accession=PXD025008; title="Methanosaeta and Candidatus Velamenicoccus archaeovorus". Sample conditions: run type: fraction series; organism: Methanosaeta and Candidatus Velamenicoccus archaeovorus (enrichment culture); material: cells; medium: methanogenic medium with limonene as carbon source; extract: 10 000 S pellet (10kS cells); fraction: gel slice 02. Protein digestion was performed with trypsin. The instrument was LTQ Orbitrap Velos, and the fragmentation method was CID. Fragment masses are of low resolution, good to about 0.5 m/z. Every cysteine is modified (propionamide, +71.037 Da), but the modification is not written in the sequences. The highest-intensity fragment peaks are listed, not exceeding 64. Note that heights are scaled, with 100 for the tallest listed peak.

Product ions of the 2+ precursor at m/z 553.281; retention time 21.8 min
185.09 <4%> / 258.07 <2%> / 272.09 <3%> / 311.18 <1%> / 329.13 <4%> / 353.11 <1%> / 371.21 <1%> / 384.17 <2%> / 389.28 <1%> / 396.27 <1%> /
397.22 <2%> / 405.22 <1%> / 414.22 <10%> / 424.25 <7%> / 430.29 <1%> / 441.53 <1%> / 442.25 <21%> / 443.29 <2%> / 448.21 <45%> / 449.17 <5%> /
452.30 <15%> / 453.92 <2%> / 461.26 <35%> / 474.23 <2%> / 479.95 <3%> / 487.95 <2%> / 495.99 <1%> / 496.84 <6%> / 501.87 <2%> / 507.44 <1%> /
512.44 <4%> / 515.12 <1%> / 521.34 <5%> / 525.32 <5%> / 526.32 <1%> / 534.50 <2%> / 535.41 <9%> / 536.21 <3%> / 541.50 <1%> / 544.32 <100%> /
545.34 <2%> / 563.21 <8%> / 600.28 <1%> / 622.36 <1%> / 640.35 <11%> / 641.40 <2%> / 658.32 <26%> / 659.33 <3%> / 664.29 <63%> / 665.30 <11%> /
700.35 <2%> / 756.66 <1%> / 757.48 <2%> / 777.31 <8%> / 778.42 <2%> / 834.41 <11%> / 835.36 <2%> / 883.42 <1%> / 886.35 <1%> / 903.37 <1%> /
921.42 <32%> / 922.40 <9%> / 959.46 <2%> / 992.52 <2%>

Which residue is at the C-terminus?
Lysine [K].

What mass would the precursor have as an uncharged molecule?
Taking the proton mass 1.00728 off the m/z and then multiplying by 2 gives 1104.547 Da.

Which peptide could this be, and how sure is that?
1. LASGITDPGM(+15.99)K 98%

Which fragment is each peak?
precursor-H2O++ at 544.32, y6 at 664.29, y4 at 448.21, y9++ at 461.26, y9 at 921.42, b7 at 658.32, b5 at 442.25, y9-H2O++ at 452.30, b7-H2O at 640.35, y8 at 834.41, y6 iso1 at 665.30, a5 at 414.22, y9 iso1 at 922.40, y5 at 563.21, y7 at 777.31, b5-H2O at 424.25, y10++ at 496.84, b6-H2O at 525.32, y4 iso1 at 449.17, b2 at 185.09, b4 at 329.13, b7 iso1 at 659.33, b3 at 272.09, b5 iso1 at 443.29, y8 iso1 at 835.36, b10 at 959.46, b7-H2O iso1 at 641.40, y7 iso1 at 778.42, b6-H2O iso1 at 526.32

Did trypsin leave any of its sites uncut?
No missed sites.